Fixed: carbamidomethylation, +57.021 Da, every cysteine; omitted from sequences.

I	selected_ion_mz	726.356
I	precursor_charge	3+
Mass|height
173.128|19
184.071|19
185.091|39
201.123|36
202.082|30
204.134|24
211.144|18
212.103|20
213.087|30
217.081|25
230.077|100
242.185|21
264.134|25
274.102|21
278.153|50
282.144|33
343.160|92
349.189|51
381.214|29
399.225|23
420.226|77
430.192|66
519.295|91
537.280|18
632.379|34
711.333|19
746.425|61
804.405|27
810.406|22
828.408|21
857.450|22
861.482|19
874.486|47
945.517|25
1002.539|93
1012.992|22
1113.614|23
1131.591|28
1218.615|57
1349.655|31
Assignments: 278.153 [y(2)], 349.189 [y(3)], 420.226 [y(4)], 519.295 [y(5)], 632.379 [y(6)], 746.425 [y(7)], 874.486 [y(8)], 945.517 [y(9)], 1002.539 [y(10)], 1131.591 [y(11)], 1218.615 [y(12)], 1349.655 [y(13)], 230.077 [b(2)], 343.160 [b(3)], 430.192 [b(4)], 828.408 [b(8)], 857.450 [y(8)-NH3], 711.333 [b(7)-H2O], 202.082 [a(2)], 173.128 [internal-LS-CO], 185.091 [internal-SP], 201.123 [internal-LS], 217.081 [internal-SE], 274.102 [internal-SEG], 399.225 [internal-LSPT]
Best candidate: NDLSPTTVMSEGAQNIVAAMK (99%)
Chemical formula: C90H153N25O33S2
Monoisotopic mass: 2176.0504 Da
Share of listed intensity explained: 77%
Cleavages seen: 15 of 20
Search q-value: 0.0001
Neutral mass: 2176.046 Da

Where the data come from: Protein cleavage by trypsin.